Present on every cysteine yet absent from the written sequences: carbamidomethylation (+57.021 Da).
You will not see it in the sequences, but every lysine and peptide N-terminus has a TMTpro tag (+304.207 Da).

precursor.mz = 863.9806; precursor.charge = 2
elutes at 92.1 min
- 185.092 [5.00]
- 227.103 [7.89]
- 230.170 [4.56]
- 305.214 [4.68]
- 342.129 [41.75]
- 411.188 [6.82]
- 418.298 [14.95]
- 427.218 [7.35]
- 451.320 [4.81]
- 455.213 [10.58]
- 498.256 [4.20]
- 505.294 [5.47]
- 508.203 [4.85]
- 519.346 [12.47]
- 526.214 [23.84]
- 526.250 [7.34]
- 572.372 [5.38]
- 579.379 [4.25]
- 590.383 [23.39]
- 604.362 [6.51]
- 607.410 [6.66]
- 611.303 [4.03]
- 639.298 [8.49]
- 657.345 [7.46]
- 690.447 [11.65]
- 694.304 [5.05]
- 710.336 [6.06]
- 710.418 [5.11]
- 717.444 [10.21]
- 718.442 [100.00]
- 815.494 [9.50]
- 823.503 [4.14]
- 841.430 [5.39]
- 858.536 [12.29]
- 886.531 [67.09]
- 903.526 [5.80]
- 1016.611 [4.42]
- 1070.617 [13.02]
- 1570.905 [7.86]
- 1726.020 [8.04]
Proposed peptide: LTAQPAPSPEDLAL
ID confidence: 99%
Modifications: only the fixed ones
Chemical formula: C71[13C]7H128N16[15N]2O25
Calculated monoisotopic mass: 1725.9474 Da
Precursor mass error: -0.4 ppm
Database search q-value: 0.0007
Precursor neutral mass: 1725.947 Da
Termini: one end was not made by the enzyme
Stretches of unproven order: P7-S8, P9-L14
Fragment assignments: int. PS = 185.09; int. PE = 227.10; intact tag = 305.21; int. PED = 342.13; int. PSPE = 411.19; b1 = 418.30; int. PEDL = 455.21; b2 = 519.35; int. PSPED = 526.21; int. PEDLA = 526.25; b3-H2O = 572.37; b3 = 590.38; int. PSPEDL = 639.30; y6 = 657.35; a4 = 690.45; b4 = 718.44; b5 = 815.49; y8 = 841.43; a6 = 858.54; b6 = 886.53; b8 = 1070.62

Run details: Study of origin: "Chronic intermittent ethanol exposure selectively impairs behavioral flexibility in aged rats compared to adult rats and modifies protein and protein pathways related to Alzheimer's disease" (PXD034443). Species sampled: Rattus norvegicus. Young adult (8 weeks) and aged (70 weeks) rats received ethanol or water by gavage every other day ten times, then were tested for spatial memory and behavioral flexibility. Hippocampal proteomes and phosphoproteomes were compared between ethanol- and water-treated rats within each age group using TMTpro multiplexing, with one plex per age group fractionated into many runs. Recorded for this sample: material: hippocampus; time: young adult (8 weeks old at start); tmt mix: ethanol gavage and water gavage rats; fraction: 20. Enzyme used for proteolysis: trypsin. Data acquired on Q Exactive HF.